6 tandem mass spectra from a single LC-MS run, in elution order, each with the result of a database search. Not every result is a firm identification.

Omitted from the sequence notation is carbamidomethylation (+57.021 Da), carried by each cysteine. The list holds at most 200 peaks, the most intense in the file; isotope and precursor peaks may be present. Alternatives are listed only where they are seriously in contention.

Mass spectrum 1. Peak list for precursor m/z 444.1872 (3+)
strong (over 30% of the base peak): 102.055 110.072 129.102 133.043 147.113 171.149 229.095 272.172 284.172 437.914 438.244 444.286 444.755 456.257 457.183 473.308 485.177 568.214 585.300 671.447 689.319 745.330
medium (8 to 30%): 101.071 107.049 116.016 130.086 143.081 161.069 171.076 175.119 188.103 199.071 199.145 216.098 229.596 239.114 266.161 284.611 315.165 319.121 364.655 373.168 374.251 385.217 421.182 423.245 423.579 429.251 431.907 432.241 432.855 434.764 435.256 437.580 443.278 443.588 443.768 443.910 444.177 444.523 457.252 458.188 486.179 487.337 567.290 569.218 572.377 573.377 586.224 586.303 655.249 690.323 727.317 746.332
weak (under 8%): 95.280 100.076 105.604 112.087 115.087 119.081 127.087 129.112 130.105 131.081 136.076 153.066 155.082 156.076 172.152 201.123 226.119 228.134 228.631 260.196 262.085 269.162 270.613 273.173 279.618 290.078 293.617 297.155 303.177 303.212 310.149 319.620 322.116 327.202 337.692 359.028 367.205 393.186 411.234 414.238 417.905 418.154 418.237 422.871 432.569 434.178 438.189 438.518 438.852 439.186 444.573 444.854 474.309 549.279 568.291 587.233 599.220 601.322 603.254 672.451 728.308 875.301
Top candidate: not identified

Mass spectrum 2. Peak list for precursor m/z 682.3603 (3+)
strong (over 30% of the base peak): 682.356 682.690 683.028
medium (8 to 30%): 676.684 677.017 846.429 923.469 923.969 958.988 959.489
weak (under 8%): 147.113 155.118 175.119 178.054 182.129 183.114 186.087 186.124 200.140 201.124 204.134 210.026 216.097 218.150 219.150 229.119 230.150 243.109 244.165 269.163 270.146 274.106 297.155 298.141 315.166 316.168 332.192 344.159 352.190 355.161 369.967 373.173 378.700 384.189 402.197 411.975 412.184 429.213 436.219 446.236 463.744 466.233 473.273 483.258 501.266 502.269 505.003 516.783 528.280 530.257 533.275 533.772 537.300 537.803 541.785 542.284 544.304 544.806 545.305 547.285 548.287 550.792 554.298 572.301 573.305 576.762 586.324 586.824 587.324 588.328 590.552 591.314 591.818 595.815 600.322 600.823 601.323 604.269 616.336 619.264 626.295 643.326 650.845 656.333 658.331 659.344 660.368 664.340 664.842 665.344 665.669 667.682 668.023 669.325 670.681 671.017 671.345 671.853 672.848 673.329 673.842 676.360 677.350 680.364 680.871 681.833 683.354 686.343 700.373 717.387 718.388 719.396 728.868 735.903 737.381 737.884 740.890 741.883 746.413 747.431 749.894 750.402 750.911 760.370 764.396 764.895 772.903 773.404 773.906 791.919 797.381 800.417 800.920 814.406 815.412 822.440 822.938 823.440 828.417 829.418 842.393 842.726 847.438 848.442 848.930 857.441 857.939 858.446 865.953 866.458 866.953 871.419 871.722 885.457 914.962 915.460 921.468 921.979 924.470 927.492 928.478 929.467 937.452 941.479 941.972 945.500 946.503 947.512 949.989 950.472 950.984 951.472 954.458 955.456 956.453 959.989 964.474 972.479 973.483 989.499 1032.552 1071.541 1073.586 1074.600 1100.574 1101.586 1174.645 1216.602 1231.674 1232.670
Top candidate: KADSVANQGTKVEGITNQGK
How sure: almost certain
Fragment matches:
ion	m/z
y1	147.11
b2-H2O	182.13
b2-NH3	183.11
int. AN	186.09
y2-H2O	186.12
b2	200.14
int. VE-CO	201.12
y2	204.13
int. TN	216.10
int. VE	229.12
int. TK	230.15
int. NQ	243.11
b3-H2O	297.16
b3-NH3	298.14
b3	315.17
b3 isotope	316.17
y3	332.19
int. TNQ	344.16
int. ADSV	373.17
b4-H2O	384.19
b4	402.20
y4-NH3	429.21
b9++	436.22
y4	446.24
a5	473.27
b5-H2O	483.26
b5	501.27
b5 isotope	502.27
y5-NH3	530.26
y10++	537.30
y10++ isotope	537.80
b11-H2O++	541.79
b11-H2O++ isotope	542.28
y5	547.29
y5 isotope	548.29
b11++	550.79
b6-H2O	554.30
b6	572.30
b6 isotope	573.31
b12-H2O++	591.31
b12-H2O++ isotope	591.82
b12++	600.32
b12++ isotope	600.82
b12++ 2nd isotope	601.32
y12++	616.34
b13-NH3++	656.33
y6	660.37
b13++	664.84
b13++ isotope	665.34
b7-NH3	669.33
prec-H2O+++	676.36
prec-NH3+++	676.68
prec-NH3+++ isotope	677.02
prec-NH3+++ 2nd isotope	677.35
y13++	680.36
y13++ isotope	680.87
prec+++	682.36
prec+++ isotope	682.69
prec+++ 2nd isotope	683.03
b7	686.34
y7	717.39
y7 isotope	718.39
y7 2nd isotope	719.40
y14-NH3++	728.87
y14++	737.38
y14++ isotope	737.88
b15-H2O++	740.89
b15++	749.89
b15++ isotope	750.40
y15-NH3++	764.40
y15-NH3++ isotope	764.90
y15++	772.90
y15++ isotope	773.40
y15++ 2nd isotope	773.91
b8-NH3	797.38
b16++	800.42
b16++ isotope	800.92
b8	814.41
b8 isotope	815.41
y16++	822.44
y16++ isotope	822.94
y16++ 2nd isotope	823.44
y8-H2O	828.42
y8-H2O isotope	829.42
y8	846.43
y8 isotope	847.44
y8 2nd isotope	848.44
b17-NH3++	848.93
b17++	857.44
b17++ isotope	857.94
b17++ 2nd isotope	858.45
y17++	865.95
y17++ isotope	866.46
y17++ 2nd isotope	866.95
b9	871.42
y18-NH3++	914.96
y18-NH3++ isotope	915.46
b18++	921.47
y18++	923.47
y18++ isotope	923.97
y18++ 2nd isotope	924.47
y9-H2O	927.49
y9-NH3	928.48
b19-NH3++	941.48
b19-NH3++ isotope	941.97
y9	945.50
y9 isotope	946.50
y9 2nd isotope	947.51
b19++	949.99
y19-NH3++	950.47
b10-H2O	954.46
b10-NH3	955.46
b10-NH3 isotope	956.45
y19++	958.99
y19++ isotope	959.49
y19++ 2nd isotope	959.99
b10	972.48
b10 isotope	973.48
y10	1073.59
b11	1100.57
b11 isotope	1101.59
y11	1174.65
y12	1231.67
y12 isotope	1232.67

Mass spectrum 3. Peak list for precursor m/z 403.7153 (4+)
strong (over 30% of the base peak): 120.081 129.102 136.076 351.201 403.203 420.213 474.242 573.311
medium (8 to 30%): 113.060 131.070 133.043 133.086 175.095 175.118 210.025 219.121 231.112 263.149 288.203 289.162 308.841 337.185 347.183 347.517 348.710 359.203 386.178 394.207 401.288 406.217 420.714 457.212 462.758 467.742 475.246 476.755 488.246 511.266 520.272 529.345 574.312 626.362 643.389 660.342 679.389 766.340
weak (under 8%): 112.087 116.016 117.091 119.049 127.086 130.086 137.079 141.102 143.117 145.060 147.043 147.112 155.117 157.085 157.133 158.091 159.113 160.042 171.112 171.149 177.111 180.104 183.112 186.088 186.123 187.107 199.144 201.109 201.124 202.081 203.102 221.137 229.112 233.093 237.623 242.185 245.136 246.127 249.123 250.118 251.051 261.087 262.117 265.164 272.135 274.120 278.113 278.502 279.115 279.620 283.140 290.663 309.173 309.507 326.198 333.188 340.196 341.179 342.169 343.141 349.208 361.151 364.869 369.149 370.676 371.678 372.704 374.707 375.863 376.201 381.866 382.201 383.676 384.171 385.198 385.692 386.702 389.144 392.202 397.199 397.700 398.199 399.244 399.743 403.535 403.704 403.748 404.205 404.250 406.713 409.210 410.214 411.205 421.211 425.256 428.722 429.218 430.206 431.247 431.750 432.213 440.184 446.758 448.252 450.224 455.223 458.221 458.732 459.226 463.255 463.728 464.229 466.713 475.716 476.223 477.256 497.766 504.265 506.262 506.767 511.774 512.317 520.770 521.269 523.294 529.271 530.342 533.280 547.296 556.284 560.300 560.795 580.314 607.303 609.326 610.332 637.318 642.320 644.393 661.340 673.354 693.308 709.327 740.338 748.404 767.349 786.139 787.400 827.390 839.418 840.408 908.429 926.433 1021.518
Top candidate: SGKHIGVCISVANNR
How sure: almost certain
Fragment matches:
ion	m/z
immonium R-NH3	112.09
immonium C(cam)	133.04
b2	145.06
y1-NH3	158.09
y1	175.12
y4-NH3++	229.11
y4++	237.62
y2-NH3	272.14
y2	289.16
b6++	290.66
b7++	340.20
int. CIS-H2O	343.14
b10+++	347.18
b10+++ isotope	347.52
int. CIS	361.15
y3-NH3	386.18
b4-H2O	392.20
b4	410.21
b8-H2O++	411.21
b8++	420.21
b8++ isotope	420.71
y4-NH3	457.21
y4	474.24
y4 isotope	475.25
b9++	476.76
b9++ isotope	477.26
b10-H2O++	511.27
b10++	520.27
b10++ isotope	520.77
b10++ 2nd isotope	521.27
b5	523.29
y5-NH3	556.28
b11-H2O++	560.80
y5	573.31
y5 isotope	574.31
b6	580.31
y6	660.34
y6 isotope	661.34
b7	679.39
b8	839.42
b10-H2O	1021.52

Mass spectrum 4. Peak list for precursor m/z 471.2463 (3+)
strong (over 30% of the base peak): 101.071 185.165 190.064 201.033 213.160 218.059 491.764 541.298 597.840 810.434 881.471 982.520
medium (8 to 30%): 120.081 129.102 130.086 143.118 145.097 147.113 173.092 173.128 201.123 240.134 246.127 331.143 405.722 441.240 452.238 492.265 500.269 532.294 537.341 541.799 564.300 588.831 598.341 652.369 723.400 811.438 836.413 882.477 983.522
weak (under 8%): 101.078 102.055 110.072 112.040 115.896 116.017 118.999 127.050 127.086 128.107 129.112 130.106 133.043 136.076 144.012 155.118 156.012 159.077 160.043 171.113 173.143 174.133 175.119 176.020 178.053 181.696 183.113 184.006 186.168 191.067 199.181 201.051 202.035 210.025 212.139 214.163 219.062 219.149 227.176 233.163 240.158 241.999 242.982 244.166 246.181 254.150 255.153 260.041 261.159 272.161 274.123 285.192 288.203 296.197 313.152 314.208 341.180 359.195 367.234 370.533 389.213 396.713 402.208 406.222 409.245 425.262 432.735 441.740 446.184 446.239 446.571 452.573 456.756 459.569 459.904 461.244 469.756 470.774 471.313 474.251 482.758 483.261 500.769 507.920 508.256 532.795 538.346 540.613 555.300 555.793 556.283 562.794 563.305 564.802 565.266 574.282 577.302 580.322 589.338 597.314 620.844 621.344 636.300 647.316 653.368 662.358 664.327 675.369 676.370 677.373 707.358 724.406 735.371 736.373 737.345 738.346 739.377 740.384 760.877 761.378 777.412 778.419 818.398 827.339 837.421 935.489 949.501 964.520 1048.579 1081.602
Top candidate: GCLVTASADKYVK
How sure: almost certain
Fragment matches:
ion	m/z
y1-H2O	129.10
y1-NH3	130.09
y1-H2O isotope	130.11
immonium C(cam)	133.04
immonium Y	136.08
int. TA-CO	145.10
y1	147.11
int. AS	159.08
int. TA	173.09
int. VT-CO	173.13
int. VT-CO isotope	174.13
int. VT-H2O	183.11
int. LV-CO	185.17
int. LV-CO isotope	186.17
a2	190.06
a2 isotope	191.07
int. VT	201.12
int. LV	213.16
int. LV isotope	214.16
b2	218.06
b2 isotope	219.06
int. CL-CO	246.13
y2	246.18
int. VTA-H2O	254.15
int. VTA-H2O isotope	255.15
int. VTA	272.16
int. CL	274.12
int. LVT-H2O	296.20
int. LVT	314.21
b3	331.14
int. VTAS	359.20
y7-H2O++	396.71
y7++	405.72
y7++ isotope	406.22
y3	409.25
y8++	441.24
y8++ isotope	441.74
y12+++	452.24
y12+++ isotope	452.57
y9-H2O++	482.76
y9-H2O++ isotope	483.26
y9++	491.76
y9++ isotope	492.27
y10-H2O++	532.29
y10-H2O++ isotope	532.80
y4	537.34
y4 isotope	538.35
y10++	541.30
y10++ isotope	541.80
y11-H2O++	588.83
y11-H2O++ isotope	589.34
y11++	597.84
y11++ isotope	598.34
y5	652.37
y5 isotope	653.37
y6	723.40
y6 isotope	724.41
y7	810.43
y7 isotope	811.44
y8	881.47
y8 isotope	882.48
y9	982.52
y9 isotope	983.52

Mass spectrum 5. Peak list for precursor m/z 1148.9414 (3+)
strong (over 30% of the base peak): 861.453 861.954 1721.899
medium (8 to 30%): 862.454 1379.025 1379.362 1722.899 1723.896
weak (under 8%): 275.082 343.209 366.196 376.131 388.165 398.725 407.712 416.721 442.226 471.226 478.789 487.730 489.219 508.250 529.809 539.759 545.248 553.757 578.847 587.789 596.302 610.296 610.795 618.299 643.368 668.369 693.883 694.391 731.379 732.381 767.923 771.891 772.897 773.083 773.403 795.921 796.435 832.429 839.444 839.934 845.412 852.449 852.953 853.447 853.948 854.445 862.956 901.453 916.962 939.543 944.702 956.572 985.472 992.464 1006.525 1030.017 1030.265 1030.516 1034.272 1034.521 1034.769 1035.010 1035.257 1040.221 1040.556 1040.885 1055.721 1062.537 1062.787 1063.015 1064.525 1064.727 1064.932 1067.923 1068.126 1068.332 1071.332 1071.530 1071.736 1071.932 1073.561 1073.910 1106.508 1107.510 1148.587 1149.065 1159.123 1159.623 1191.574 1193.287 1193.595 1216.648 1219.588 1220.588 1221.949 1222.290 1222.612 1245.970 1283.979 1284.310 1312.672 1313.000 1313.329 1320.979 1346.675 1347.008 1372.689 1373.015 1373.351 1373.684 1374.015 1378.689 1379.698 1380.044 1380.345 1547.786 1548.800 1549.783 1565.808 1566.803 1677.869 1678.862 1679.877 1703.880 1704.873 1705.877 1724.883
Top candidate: unidentified

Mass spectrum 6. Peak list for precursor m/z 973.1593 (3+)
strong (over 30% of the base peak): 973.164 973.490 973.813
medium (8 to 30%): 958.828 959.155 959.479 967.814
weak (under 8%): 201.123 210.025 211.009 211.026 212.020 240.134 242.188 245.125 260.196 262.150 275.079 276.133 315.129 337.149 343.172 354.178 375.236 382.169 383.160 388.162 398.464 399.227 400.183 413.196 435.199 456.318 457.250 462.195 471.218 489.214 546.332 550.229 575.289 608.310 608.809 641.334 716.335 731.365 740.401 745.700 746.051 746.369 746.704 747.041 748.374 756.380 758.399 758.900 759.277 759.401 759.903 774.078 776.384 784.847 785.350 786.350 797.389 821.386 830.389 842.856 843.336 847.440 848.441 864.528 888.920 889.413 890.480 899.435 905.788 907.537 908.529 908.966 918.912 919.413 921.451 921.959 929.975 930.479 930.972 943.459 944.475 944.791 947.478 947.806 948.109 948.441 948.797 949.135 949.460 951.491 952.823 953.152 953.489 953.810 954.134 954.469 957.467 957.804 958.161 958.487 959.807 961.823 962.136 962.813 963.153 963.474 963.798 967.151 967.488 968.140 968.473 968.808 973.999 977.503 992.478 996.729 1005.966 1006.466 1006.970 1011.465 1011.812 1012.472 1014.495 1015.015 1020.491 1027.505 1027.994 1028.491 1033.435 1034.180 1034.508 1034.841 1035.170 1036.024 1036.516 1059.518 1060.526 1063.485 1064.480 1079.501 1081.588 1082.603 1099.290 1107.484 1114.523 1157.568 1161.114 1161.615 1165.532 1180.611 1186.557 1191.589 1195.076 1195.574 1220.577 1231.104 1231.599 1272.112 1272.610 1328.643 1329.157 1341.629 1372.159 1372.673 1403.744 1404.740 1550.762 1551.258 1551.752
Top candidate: no reliable match

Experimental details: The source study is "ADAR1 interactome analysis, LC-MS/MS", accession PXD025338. The sample was prepared from Homo sapiens. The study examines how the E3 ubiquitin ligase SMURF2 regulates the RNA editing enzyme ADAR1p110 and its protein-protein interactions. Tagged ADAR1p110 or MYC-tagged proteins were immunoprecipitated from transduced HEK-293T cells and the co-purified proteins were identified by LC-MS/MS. Conditions of this sample: strain: HEK-293T; material: cells. Cleavage enzyme: trypsin. Fragmentation by HCD; spectra measured on Q Exactive.